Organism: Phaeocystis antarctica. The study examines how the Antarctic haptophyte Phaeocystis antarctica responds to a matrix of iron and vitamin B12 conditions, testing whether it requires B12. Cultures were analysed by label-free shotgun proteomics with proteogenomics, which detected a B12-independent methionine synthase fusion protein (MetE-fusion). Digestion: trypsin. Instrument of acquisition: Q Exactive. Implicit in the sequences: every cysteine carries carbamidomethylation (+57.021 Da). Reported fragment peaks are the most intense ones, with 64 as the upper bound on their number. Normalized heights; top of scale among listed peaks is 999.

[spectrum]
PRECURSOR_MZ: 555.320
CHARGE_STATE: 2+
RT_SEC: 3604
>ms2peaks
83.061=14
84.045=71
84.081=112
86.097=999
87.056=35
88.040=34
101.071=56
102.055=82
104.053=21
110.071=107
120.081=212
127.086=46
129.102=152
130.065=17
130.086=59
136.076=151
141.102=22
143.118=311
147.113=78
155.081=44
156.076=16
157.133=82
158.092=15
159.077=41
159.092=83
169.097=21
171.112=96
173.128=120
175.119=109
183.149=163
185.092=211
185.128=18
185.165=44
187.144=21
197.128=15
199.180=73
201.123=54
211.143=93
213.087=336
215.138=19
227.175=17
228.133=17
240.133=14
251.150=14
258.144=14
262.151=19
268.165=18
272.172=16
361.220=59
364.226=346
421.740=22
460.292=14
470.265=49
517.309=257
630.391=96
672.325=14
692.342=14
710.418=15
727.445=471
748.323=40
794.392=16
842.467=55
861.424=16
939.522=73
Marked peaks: y(1) +R at 175.119; y(2) +S at 262.151; y(3) +V at 361.220; y(4) +V at 460.292; y(5) +G at 517.309; y(6) +L at 630.391; y(7) +P at 727.445; y(7)++ at 364.226; y(8) +D at 842.467; y(8)++ at 421.740; y(9) +P at 939.522; y(9)++ at 470.265; b(2) +AV at 171.112; b(3) +P at 268.165; y(1)-NH3 at 158.092; y(7)-NH3 at 710.418; a(2) at 143.118; internal-PL-CO at 183.149; internal-PD-CO at 185.092; internal-VP at 197.128; internal-PL at 211.143; internal-PD at 213.087; imm. L/I at 86.097; imm. D at 88.040
Call: AVPDPLGVVSR
Est. probability: 0.99
Share of listed intensity explained: 65% | Backbone bonds with an ion: 9 of 10 | Taxon: Phaeocystis antarctica | Precursor neutral mass: 1108.625 Da